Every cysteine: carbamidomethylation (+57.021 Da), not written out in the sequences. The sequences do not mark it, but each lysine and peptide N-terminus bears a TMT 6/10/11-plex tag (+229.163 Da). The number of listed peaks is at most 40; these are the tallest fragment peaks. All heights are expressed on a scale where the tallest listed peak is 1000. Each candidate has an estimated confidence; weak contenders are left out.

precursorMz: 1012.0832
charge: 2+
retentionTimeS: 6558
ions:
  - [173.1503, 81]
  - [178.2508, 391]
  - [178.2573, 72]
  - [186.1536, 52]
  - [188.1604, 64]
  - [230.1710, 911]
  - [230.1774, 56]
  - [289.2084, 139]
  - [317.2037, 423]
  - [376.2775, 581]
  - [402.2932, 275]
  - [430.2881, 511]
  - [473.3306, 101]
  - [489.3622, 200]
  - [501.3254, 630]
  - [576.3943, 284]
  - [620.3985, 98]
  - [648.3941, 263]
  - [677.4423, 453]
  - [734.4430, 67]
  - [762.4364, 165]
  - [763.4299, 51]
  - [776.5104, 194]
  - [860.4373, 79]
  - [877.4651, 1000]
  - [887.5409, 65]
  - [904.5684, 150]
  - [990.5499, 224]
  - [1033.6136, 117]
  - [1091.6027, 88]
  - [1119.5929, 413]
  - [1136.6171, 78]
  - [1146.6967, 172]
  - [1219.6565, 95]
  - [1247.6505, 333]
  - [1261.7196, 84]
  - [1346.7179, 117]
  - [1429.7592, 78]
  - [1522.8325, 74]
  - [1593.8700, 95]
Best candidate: SLAFNDLEQVTSLK (0.99)
Modifications: only the fixed ones
Calculated monoisotopic mass: 2022.1403 Da
Precursor error: +5.7 ppm
Matched intensity: 91%
Cleavages seen: 13 of 13
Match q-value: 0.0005
Species: Desulfitobacterium hafniense
Observed mass: 2022.152 Da
Matched peaks:
whole tag	230.1710
a1	289.2084
b1	317.2037
y1	376.2775
a2	402.2932
b2	430.2881
a3	473.3306
y2	489.3622
b3	501.3254
y3	576.3943
a4	620.3985
b4	648.3941
y4	677.4423
a5	734.4430
b5	762.4364
y5	776.5104
b6-NH3	860.4373
b6	877.4651
y6-NH3	887.5409
y6	904.5684
b7	990.5499
y7	1033.6136
a8	1091.6027
b8	1119.5929
y8	1146.6967
a9	1219.6565
b9	1247.6505
y9	1261.7196
b10	1346.7179
b11-H2O	1429.7592
y11	1522.8325
y12	1593.8700

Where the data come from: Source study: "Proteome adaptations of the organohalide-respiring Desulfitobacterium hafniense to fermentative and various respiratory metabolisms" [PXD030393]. The material is from Desulfitobacterium hafniense DCB-2. Recorded for this sample: strain: DCB-2; material: cells; extract: OFF-Gel peptide fraction; fraction: 02. The proteins had been digested by trypsin. These are HCD spectra acquired on Orbitrap Fusion Lumos.